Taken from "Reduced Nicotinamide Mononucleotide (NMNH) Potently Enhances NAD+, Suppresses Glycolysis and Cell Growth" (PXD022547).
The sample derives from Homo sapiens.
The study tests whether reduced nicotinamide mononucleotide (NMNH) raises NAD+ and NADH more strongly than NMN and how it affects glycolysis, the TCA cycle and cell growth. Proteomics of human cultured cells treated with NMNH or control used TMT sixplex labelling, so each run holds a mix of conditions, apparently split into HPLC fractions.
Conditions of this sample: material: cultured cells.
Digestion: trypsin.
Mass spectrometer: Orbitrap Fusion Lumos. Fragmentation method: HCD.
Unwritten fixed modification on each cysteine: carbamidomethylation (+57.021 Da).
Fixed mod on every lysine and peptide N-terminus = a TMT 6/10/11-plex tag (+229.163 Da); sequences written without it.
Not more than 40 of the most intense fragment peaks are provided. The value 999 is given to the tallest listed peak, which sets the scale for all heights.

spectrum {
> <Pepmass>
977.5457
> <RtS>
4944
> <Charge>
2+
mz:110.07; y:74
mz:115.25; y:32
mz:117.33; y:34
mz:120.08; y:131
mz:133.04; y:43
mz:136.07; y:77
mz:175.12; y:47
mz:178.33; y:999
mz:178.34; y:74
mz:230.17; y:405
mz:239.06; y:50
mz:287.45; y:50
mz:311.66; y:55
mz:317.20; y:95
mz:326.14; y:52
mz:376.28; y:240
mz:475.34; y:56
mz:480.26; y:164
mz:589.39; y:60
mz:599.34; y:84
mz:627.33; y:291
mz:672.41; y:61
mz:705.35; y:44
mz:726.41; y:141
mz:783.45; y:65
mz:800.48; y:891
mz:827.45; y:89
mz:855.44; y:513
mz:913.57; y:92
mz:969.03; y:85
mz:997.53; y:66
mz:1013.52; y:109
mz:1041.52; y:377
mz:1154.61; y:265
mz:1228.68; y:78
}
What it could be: {"SYFVEWIPNNVK": "secure"}
Chemical formula: C88[13C]8H142N18[15N]2O23 | Precursor error: +0.1 ppm | Matched intensity: 70% | Bond coverage: 10 of 11 | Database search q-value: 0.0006 | Observed mass: 1953.077 Da | Order not shown by the fragments: P8-N9
Annotation: 120.08 is imm F | 136.07 is imm Y | 230.17 is tag ion | 317.20 is b1 | 376.28 is y1 | 475.34 is y2 | 480.26 is b2 | 589.39 is y3 | 599.34 is a3 | 627.33 is b3 | 726.41 is b4 | 783.45 is y5-NH3 | 800.48 is y5 | 827.45 is a5 | 855.44 is b5 | 913.57 is y6 | 969.03 is parent-NH3(2+) | 1041.52 is b6 | 1154.61 is b7 | 1228.68 is y8